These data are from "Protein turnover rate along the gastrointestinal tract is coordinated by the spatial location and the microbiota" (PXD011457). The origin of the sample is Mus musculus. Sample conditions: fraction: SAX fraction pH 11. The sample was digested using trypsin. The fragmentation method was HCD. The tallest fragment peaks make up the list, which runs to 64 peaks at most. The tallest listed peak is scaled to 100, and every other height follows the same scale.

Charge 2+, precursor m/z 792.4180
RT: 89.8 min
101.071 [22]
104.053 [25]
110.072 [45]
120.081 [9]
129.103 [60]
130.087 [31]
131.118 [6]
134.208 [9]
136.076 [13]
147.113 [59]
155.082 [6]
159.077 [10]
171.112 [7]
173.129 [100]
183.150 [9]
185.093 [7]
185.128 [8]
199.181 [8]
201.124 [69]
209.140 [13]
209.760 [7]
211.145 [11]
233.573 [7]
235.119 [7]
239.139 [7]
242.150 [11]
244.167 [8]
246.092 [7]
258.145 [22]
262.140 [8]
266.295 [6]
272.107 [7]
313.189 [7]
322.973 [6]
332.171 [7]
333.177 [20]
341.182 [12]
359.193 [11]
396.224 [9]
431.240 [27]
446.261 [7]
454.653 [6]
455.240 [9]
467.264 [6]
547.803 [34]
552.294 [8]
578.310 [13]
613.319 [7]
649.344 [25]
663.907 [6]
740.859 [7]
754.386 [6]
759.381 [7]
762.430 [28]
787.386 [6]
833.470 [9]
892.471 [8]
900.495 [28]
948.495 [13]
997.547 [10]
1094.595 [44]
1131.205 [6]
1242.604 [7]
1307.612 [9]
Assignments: 147.11 y1, 262.14 y2, 333.18 y3, 446.26 y4, 900.50 y8, 997.55 y9, 1094.60 y10, 547.80 y10++, 613.32 y11++, 201.12 b2, 258.15 b3, 359.19 b4, 129.10 y1-H2O, 130.09 y1-NH3, 341.18 b4-H2O, 173.13 a2, 159.08 int GT, 171.11 int LG, 185.13 int AI, 235.12 int PH, 332.17 int PPH, 431.24 int PPHV, 455.24 int HVFA, 552.29 int PHVFA, 578.31 int PPHVF, 649.34 int PPHVFA, 104.05 immonium M, 110.07 immonium H, 120.08 immonium F
Top hit: SLGTMPPHVFAIADK
Confidence in the match: almost certain
Formula: C72H114N18O20S
Precursor mass error: +2.3 ppm
Share of listed intensity explained: 70%
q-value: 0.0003
Protein match: Unconventional myosin-VI (Myo6, Q64331)
Stretches of unproven order: S1-L2, H8-A11